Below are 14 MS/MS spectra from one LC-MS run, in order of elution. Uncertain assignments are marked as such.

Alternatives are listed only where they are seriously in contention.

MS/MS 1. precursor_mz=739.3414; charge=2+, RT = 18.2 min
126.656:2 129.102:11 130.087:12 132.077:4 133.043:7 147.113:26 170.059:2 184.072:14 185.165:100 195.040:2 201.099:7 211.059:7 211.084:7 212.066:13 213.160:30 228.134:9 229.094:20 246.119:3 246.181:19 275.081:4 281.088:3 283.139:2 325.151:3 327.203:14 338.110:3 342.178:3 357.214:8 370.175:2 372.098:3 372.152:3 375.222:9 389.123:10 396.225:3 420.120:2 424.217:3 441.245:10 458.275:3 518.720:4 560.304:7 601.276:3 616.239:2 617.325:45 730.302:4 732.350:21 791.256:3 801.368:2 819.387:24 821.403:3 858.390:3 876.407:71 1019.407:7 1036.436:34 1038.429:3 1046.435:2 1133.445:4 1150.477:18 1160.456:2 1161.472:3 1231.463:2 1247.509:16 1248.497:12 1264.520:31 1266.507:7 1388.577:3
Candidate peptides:
- VINNC(cam)GSDGGQEVK with an M+1 precursor (prob. 0.99)
Modifications: carbamidomethylation on C5 | Formula: C58H97N19O24S | Protein: Histidine triad (HIT) protein (CD630_24470, Q182D4)
Ions assigned: y1 (147.113) | y2 (246.181) | y3 (375.222) | y5 (560.304) | y6 (617.325) | y7 (732.350) | y8 (819.387) | y9 (876.407) | y10 (1036.436) | y10^2 (518.720) | y11 (1150.477) | y12 (1264.520) | b2 (213.160) | b3 (327.203) | b4 (441.245) | b5 (601.276) | y1-18 (129.102) | y1-17 (130.087) | y3-18 (357.214) | y8-18 (801.368) | y9-18 (858.390) | y10-17 (1019.407) | y11-17 (1133.445) | b4-17 (424.217) | a2 (185.165) | internal NN-28 (201.099) | internal IN (228.134) | internal NN (229.094) | internal NC(cam) (275.081) | internal INN (342.178) | internal GGQE (372.152) | internal NNC(cam) (389.123) | internal C(cam)GSD (420.120) | C(cam) immonium (133.043)

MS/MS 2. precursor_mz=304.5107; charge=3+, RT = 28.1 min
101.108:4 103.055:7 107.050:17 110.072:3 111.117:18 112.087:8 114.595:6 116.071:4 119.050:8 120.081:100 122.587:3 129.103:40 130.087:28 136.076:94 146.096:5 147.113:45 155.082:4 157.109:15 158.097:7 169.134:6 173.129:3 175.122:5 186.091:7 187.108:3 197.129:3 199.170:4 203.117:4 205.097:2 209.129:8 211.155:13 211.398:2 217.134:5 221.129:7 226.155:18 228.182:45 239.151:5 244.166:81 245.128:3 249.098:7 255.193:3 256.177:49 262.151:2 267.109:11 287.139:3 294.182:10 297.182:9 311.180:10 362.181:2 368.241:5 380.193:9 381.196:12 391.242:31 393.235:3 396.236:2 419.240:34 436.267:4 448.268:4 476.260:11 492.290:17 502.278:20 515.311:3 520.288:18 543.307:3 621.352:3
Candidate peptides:
- RVYTFPK with an M+1 precursor (prob. 0.95)
Modifications: none | Formula: C44H67N11O10 | Protein: Aldehyde-alcohol dehydrogenase (adhE1, Q184F6)
Ions assigned: y1 (147.113) | y2 (244.166) | y2^2 (122.587) | b2 (256.177) | b3 (419.240) | b4 (520.288) | y1-18 (129.103) | y1-17 (130.087) | y2-18 (226.155) | b2-17 (239.151) | b2-17^2 (120.081) | b4-18 (502.278) | a2 (228.182) | a3 (391.242) | a4 (492.290) | internal FP-28 (217.134) | internal FP (245.128) | K immonium (101.108) | R-17 immonium (112.087) | Y immonium (136.076)

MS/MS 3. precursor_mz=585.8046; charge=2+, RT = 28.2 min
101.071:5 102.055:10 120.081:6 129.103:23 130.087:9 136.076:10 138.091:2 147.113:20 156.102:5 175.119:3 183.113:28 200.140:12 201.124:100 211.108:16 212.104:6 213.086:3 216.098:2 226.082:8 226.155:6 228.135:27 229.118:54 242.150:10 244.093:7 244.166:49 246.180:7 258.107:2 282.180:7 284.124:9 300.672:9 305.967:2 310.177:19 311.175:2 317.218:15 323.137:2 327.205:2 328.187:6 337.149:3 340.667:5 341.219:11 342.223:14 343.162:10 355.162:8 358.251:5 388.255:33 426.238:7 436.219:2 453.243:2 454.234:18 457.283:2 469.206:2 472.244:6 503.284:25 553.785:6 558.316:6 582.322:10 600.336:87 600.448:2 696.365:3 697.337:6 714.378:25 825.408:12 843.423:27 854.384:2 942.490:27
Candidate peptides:
- EVVENPN(deam)AAVK (prob. 0.99)
Modifications: deamidation on N7 | Formula: C50H83N13O19 | Precursor mass error: +1.6 ppm | Protein: (R)-2-hydroxyisocaproyl-CoA dehydratase beta subunit (hadC, Q5U923)
Ions assigned: y1 (147.113) | y2 (246.180) | y3 (317.218) | y4 (388.255) | y5 (503.284) | y6 (600.336) | y6^2 (300.672) | y7 (714.378) | y8 (843.423) | y9 (942.490) | b2 (229.118) | b3 (328.187) | b8 (854.384) | y1-18 (129.103) | y1-17 (130.087) | y8-18 (825.408) | b2-18 (211.108) | b3-18 (310.177) | a1 (102.055) | a2 (201.124) | internal NP (212.104) | internal PN(deam) (213.086) | internal EN-28 (216.098) | internal EN-18 (226.082) | internal AAV (242.150) | internal EN (244.093) | internal N(deam)AA (258.107) | internal PN(deam)A (284.124) | internal VEN (343.162) | internal PN(deam)AA (355.162)

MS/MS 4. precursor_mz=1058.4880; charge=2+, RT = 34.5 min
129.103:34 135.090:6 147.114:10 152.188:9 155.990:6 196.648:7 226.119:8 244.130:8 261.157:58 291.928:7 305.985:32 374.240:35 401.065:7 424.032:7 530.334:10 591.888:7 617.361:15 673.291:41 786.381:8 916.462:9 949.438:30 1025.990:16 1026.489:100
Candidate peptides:
- TREGNDLYGEM(ox)SESGVINK with an M+1 precursor (prob. 0.90)
Modifications: oxidation on M11 | Formula: C86H139N25O35S | Protein: ATP synthase subunit beta (atpD, Q180W5)
Ions assigned: y1 (147.114) | y2 (261.157) | y3 (374.240) | y5 (530.334) | y6 (617.361) | b6 (673.291) | b7 (786.381) | b8 (949.438) | y1-18 (129.103) | y2-17 (244.130) | parent-64^2 (1025.990) | parent-64^2 isotope (1026.489)

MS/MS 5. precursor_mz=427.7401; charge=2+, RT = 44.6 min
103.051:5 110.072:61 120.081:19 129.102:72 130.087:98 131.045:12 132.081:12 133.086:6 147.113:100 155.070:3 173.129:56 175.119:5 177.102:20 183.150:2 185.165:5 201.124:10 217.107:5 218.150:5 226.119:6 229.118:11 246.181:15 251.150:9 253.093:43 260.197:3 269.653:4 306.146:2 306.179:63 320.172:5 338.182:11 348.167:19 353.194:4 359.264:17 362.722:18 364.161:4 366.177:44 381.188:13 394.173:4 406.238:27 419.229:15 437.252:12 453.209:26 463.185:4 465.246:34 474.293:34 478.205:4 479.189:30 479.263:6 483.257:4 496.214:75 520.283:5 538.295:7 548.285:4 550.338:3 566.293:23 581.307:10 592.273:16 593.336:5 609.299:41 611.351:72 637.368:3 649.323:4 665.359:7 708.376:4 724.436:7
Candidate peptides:
- (carb)-SLHDLVK (prob. 0.90)
Modifications: carbamylation on the N-terminus | Formula: C37H63N11O12 | Precursor mass error: -0.1 ppm | Protein: Stage IV sporulation protein A (spoIVA, Q182W3)
Ions assigned: y1 (147.113) | y2 (246.181) | y3 (359.264) | y4 (474.293) | y5 (611.351) | y5^2 (306.179) | y6 (724.436) | y6^2 (362.722) | b1 (131.045) | b3 (381.188) | b4 (496.214) | b5 (609.299) | y1-18 (129.102) | y1-17 (130.087) | y5-18 (593.336) | b2-18 (226.119) | b4-18 (478.205) | a1 (103.051) | a3 (353.194) | a5 (581.307) | parent-17^2 (419.229) | internal DL-28 (201.124) | internal DL (229.118) | internal LH (251.150) | internal HD (253.093) | internal LHD (366.177) | internal HDLV (465.246) | internal LHDL (479.263) | H immonium (110.072)

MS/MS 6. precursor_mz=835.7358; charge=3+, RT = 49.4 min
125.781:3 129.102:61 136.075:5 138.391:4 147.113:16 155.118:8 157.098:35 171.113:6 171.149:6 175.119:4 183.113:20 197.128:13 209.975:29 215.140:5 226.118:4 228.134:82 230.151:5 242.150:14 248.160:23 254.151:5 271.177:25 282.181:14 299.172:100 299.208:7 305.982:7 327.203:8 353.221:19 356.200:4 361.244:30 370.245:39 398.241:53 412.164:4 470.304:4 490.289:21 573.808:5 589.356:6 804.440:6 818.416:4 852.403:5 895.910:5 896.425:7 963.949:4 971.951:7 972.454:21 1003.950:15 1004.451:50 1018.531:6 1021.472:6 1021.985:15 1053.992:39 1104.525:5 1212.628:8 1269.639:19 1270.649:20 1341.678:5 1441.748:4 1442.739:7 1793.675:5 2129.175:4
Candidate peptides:
- GVAAVVGC(cam)SN(deam)M(ox)TAGGHDVNTVELTK with an M+1 precursor (prob. 0.80)
- GVAAVVGC(cam)SNM(ox)TAGGHDVNTVELTK with an M+2 precursor (prob. 0.10)
Deamidation and a 13C precursor both add about 1 Da.
Protein: Carbon monoxide dehydrogenase (cooS, Q18CR1)
Ions assigned, taking the likeliest candidate: y1 (147.113) | y2 (248.160) | y3 (361.244) | y4 (490.289) | y5 (589.356) | y7 (804.440) | y9 (1018.531) | y11 (1212.628) | y12 (1269.639) | y14 (1441.748) | y16^2 (852.403) | y17^2 (895.910) | y19^2 (1004.451) | y20^2 (1053.992) | b2 (157.098) | b3 (228.134) | b4 (299.172) | b5 (398.241) | y2-18 (230.151) | a2 (129.102) | a4 (271.177) | a5 (370.245) | internal VA (171.113) | internal LT-18 (197.128) | internal LT (215.140) | internal VAA (242.150) | internal AVVG (327.203) | y12 isotope (1270.649) | y14 isotope (1442.739)

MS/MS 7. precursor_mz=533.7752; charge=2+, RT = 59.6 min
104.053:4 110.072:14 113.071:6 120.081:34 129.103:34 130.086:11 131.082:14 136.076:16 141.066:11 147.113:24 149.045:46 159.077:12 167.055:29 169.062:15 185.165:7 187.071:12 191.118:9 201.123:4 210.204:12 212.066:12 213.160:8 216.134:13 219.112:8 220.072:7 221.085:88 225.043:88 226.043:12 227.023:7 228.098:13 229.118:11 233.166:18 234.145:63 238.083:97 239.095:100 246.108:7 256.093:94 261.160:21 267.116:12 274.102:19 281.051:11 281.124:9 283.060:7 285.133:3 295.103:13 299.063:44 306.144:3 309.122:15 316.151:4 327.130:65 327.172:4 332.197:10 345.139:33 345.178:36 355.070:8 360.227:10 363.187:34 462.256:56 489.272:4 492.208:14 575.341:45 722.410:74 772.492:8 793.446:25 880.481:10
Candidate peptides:
- (fo)-GTSAFIVESK (prob. 0.90)
Modifications: formylation on the N-terminus | Formula: C47H75N11O17 | Precursor mass error: +1.5 ppm | Protein: Acyl-CoA dehydrogenase, short-chain specific (acdB, Q188I5)
Ions assigned: y1 (147.113) | y2 (234.145) | y3 (363.187) | y4 (462.256) | y5 (575.341) | y6 (722.410) | y7 (793.446) | y8 (880.481) | b2 (187.071) | b3 (274.102) | b4 (345.139) | b5 (492.208) | y1-18 (129.103) | y1-17 (130.086) | y2-18 (216.134) | y3-18 (345.178) | b2-18 (169.062) | b3-18 (256.093) | b4-18 (327.130) | a2 (159.077) | a3 (246.108) | internal IV-28 (185.165) | internal AF-28 (191.118) | internal VE-28 (201.123) | internal IV (213.160) | internal AF (219.112) | internal VE (229.118) | internal FI-28 (233.166) | internal FI (261.160) | internal SAF (306.144) | internal VES (316.151) | internal AFI (332.197) | internal FIV (360.227) | internal FIVE (489.272) | F immonium (120.081)

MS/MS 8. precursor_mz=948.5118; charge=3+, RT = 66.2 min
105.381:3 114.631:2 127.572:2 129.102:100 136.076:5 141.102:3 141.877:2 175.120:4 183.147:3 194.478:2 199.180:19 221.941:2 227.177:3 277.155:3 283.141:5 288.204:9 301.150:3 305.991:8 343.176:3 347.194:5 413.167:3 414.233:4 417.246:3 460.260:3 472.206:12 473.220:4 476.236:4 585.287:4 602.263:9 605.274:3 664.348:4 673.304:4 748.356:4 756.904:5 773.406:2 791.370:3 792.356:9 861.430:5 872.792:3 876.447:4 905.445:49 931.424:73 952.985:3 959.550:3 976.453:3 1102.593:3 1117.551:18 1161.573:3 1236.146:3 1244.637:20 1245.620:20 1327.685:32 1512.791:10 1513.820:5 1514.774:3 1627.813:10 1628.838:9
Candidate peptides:
- LIKPTSGEIYIN(deam)GKPISQENEIELR with an M+1 precursor (prob. 0.90)
Modifications: deamidation on N12 | Formula: C126H208N32O42 | Protein: Quaternary amine transport ATP-binding protein (opuCA, Q18A90)
Ions assigned: y1 (175.120) | y2 (288.204) | y3 (417.246) | y6 (773.406) | y9 (1117.551) | y11 (1327.685) | y11^2 (664.348) | y13 (1512.791) | y13^2 (756.904) | y14 (1627.813) | y22^2 (1244.637) | y23^3 (872.792) | b2 (227.177) | b10 (1102.593) | a2 (199.180) | internal N(deam)GK (301.150) | internal KPTS (414.233) | internal PTSGE (472.206) | internal PTSGEI (585.287) | Y immonium (136.076)

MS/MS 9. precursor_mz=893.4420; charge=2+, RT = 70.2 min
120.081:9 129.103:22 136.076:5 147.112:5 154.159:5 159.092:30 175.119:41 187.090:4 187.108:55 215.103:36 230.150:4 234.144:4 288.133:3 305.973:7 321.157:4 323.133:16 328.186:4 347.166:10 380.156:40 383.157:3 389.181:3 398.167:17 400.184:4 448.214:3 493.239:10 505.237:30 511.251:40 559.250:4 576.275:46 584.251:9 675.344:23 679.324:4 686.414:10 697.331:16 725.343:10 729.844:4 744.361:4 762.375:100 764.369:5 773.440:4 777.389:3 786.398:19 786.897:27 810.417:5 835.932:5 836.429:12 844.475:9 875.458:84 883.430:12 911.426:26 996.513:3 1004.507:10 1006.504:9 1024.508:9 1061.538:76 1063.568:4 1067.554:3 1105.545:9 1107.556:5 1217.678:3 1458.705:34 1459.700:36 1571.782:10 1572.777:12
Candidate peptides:
- DVIGD(-h2o)DKWLSVAGTGDR (prob. 0.45)
- DVIGDD(-h2o)KWLSVAGTGDR (prob. 0.45)
The fragments leave the site open.
Protein: Peroxiredoxin (cotE, Q18BV5)
Ions assigned, taking the likeliest candidate: y1 (175.119) | y3 (347.166) | y4 (448.214) | y5 (505.237) | y6 (576.275) | y7 (675.344) | y8 (762.375) | y9 (875.458) | y10 (1061.538) | y14 (1458.705) | y14^2 (729.844) | y15 (1571.782) | y15^2 (786.398) | y16^2 (835.932) | b2 (215.103) | b3 (328.186) | b7 (725.343) | b8 (911.426) | b9 (1024.508) | y6-17 (559.250) | y8-18 (744.361) | y15-18^2 (777.389) | b9-18 (1006.504) | a2 (187.108) | a8 (883.430) | a9 (996.513) | internal IGD(-h2o)D (383.157) | internal GD(-h2o)DK (398.167) | W immonium (159.092) | y15^2 isotope (786.897) | y14 isotope (1459.700) | y15 isotope (1572.777)

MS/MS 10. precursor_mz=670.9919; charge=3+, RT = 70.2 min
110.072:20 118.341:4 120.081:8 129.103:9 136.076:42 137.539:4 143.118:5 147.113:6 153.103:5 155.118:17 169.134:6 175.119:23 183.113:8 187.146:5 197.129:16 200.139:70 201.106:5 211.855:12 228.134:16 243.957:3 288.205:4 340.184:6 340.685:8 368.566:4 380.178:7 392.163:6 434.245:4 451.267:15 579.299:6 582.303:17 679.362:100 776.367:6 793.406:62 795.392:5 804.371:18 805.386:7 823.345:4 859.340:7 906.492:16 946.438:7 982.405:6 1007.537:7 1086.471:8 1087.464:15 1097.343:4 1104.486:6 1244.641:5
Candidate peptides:
- NIDVHTC(cam)YTINPMYIR with an M+1 precursor (prob. 0.99)
Modifications: carbamidomethylation on C7 | Formula: C88H136N24O26S2 | Protein: Peptidase, M22 family (CD630_01500, Q18CP2)
Ions assigned: y1 (175.119) | y2 (288.205) | y3 (451.267) | y4 (582.303) | y5 (679.362) | y5^2 (340.184) | y6 (793.406) | y7 (906.492) | y8 (1007.537) | b2 (228.134) | b5 (579.299) | b9 (1104.486) | y3-17 (434.245) | y6-17 (776.367) | b7-17 (823.345) | b9-18 (1086.471) | b9-17 (1087.464) | a2 (200.139) | internal PMY (392.163) | H immonium (110.072) | Y immonium (136.076) | y5^2 isotope (340.685)

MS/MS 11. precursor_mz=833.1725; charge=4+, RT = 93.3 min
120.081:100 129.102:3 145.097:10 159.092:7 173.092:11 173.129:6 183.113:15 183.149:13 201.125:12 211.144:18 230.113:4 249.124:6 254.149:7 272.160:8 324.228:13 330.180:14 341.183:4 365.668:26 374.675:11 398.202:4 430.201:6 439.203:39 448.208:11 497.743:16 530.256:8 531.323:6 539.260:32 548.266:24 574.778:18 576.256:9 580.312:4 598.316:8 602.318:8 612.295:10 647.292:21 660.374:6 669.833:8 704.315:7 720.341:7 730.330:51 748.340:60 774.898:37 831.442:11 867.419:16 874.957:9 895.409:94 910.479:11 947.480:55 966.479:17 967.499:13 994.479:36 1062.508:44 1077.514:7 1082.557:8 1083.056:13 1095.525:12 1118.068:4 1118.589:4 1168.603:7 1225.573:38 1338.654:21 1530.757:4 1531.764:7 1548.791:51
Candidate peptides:
- RC(cam)ASTATFVTAGSSLASLPILYN(deam)GTEEQKQK (prob. 0.99)
Modifications: carbamidomethylation on C2 and deamidation on N23 | Formula: C143H233N39O50S | Precursor mass error: -0.0 ppm | Protein: Acyl-CoA dehydrogenase, short-chain specific (acdB, Q188I5)
Ions assigned: y4 (531.323) | y5 (660.374) | y8 (947.480) | y9 (1062.508) | y10 (1225.573) | y11 (1338.654) | y11^2 (669.833) | y13 (1548.791) | y13^2 (774.898) | y14^2 (831.442) | y15^2 (874.957) | y16^2 (910.479) | y20^2 (1082.557) | y22^2 (1168.603) | b5 (576.256) | b6 (647.292) | b7 (748.340) | b7^2 (374.675) | b8 (895.409) | b8^2 (448.208) | b9 (994.479) | b9^2 (497.743) | b10 (1095.525) | b10^2 (548.266) | b12^2 (612.295) | y1-18 (129.102) | y13-17 (1531.764) | b7-18 (730.330) | b7-18^2 (365.668) | b8-18^2 (439.203) | b10-18 (1077.514) | b10-18^2 (539.260) | b11-18^2 (574.778) | a7 (720.341) | a8 (867.419) | a9 (966.479) | internal TA-28 (145.097) | internal TA (173.092) | internal VT-28 (173.129) | internal VT-18 (183.113) | internal LP-28 (183.149) | internal VT (201.125) | internal LP (211.144) | internal TAG (230.113) | internal TF (249.124) | internal VTA-18 (254.149) | internal VTA (272.160) | internal LPI (324.228) | internal PILYN(deam) (602.318) | F immonium (120.081) | y20^2 isotope (1083.056)

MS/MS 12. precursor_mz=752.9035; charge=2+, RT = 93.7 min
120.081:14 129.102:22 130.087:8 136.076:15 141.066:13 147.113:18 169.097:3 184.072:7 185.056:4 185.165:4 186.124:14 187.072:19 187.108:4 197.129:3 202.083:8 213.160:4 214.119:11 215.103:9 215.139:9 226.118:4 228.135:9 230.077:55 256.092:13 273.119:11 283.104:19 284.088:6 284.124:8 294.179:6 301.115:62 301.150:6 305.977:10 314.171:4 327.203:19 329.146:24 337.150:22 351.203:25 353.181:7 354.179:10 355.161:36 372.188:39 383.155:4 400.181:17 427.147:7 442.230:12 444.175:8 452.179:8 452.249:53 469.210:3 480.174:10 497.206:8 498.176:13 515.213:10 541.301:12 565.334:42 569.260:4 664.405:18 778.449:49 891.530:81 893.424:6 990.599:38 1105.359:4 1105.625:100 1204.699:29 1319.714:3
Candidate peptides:
- AN(deam)NVDVLNVLTGFK (prob. 0.98)
Modifications: deamidation on N2 | Formula: C67H109N17O22 | Precursor mass error: -0.6 ppm | Protein: Phosphoglucomutase (pgm, Q186D0)
Ions assigned: y1 (147.113) | y2 (294.179) | y3 (351.203) | y4 (452.249) | y5 (565.334) | y6 (664.405) | y7 (778.449) | y8 (891.530) | y9 (990.599) | y10 (1105.625) | y11 (1204.699) | b2 (187.072) | b3 (301.115) | b4 (400.181) | b5 (515.213) | y1-18 (129.102) | y1-17 (130.087) | b3-18 (283.104) | b3-17 (284.088) | b4-17 (383.155) | b5-18 (497.206) | b5-17 (498.176) | a3 (273.119) | a4 (372.188) | internal VL-28 (185.165) | internal NV-28 (186.124) | internal VD-28 (187.108) | internal LT-18 (197.129) | internal N(deam)N-28 (202.083) | internal VL (213.160) | internal NV (214.119) | internal VD (215.103) | internal LT (215.139) | internal LN (228.135) | internal N(deam)N (230.077) | internal VDV (314.171) | internal VLN (327.203) | internal N(deam)NV (329.146) | internal DVLN (442.230) | internal N(deam)NVD (444.175) | F immonium (120.081)

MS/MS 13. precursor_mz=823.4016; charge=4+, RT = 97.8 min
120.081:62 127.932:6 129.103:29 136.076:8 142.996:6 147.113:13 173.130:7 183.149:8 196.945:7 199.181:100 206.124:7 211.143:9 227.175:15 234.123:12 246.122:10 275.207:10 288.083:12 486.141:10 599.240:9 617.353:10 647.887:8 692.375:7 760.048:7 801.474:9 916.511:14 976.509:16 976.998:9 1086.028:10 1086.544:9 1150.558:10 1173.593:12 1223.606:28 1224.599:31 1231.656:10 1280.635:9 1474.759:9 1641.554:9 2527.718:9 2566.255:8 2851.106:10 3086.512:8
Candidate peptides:
- LIDGDESIFESMSNYIDKDSIDAINEVKK with an M+2 precursor (prob. 0.50)
- LIDGDESIFESMSN(deam)YIDKDSIDAINEVKK with an M+1 precursor (prob. 0.35)
Deamidation and a 13C precursor both add about 1 Da.
Protein: Ferrous iron transport protein B (feoB, Q18C39)
Ions assigned, taking the likeliest candidate: y1 (147.113) | y2 (275.207) | y5 (617.353) | y7 (801.474) | y8 (916.511) | y11 (1231.656) | y13 (1474.759) | y17^2 (976.509) | y21^2 (1223.606) | b2 (227.175) | y1-18 (129.103) | a2 (199.181) | internal DGD (288.083) | F immonium (120.081) | Y immonium (136.076)

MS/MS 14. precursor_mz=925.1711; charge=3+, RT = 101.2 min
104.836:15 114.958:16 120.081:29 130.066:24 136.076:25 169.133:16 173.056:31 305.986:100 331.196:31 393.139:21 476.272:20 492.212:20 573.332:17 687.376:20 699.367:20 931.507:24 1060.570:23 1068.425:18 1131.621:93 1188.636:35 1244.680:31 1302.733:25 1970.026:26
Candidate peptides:
- VDPVYLQNTNNVIIGSIVNIEDITK with an M+2 precursor (prob. 0.55)
Ions assigned: y4 (476.272) | y8 (931.507) | y10 (1131.621) | y11 (1188.636) | b6 (687.376) | Y immonium (136.076)

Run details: Species sampled: Clostridioides difficile 630. Proteolysis was carried out with trypsin. The instrument in this experiment was Q Exactive HF; ions were fragmented by HCD.